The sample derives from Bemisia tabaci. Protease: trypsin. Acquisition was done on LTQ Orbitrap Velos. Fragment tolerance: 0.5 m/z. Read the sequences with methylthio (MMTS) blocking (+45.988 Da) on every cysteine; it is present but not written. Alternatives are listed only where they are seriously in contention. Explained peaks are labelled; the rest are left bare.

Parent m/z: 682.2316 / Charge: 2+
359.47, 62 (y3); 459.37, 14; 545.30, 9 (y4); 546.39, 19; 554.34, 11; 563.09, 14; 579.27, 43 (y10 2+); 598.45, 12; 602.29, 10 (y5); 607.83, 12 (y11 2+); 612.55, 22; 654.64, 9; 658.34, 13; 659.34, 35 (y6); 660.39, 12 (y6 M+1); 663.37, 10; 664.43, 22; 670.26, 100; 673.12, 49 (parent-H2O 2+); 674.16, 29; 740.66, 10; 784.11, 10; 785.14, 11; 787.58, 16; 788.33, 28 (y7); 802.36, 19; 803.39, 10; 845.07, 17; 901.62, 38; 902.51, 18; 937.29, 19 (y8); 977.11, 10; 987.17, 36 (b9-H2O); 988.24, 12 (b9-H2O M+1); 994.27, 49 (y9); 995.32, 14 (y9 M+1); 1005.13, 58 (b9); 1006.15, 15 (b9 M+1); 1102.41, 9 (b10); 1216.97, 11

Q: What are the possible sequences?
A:
  CGYGCEGGWPDK - 99%